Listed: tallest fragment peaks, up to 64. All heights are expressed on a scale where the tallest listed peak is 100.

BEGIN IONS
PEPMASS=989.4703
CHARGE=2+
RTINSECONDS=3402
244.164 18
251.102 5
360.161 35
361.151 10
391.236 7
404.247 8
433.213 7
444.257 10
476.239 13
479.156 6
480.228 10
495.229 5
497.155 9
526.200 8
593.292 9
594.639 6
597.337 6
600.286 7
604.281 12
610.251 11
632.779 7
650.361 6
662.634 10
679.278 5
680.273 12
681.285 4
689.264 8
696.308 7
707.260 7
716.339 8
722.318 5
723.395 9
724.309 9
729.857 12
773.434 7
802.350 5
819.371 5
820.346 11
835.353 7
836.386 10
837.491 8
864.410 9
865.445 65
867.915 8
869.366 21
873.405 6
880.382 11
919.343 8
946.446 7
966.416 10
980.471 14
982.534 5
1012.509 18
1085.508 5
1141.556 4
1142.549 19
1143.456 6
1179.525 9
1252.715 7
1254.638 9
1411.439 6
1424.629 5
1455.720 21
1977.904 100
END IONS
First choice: MLDYSNLEFPFTEFPK (confidence 99%)
Formula: C94H132N18O27S | Calculated mass: 1976.9230 Da | Precursor mass error: +1.5 ppm | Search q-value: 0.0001 | Species: Flavobacterium johnsoniae | Observed mass: 1976.926 Da | Residues whose order the peaks leave open: M1-D3, P10-E13, P15-K16
Labelled peaks: 244.164 (y2), 391.236 (y3), 865.445 (y7), 1012.509 (y8), 1141.556 (y9), 1254.638 (y10), 1455.720 (y12), 360.161 (b3), 610.251 (b5), 724.309 (b6), 966.416 (b8), 707.260 (b6-NH3), 819.371 (b7-H2O), 820.346 (b7-NH3), 980.471 (prec-H2O++)

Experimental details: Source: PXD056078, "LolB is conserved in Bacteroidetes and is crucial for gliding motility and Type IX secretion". The biological material was derived from Flavobacterium johnsoniae. The peptides come from proteins digested with trypsin. Instrument for these spectra: timsTOF Pro.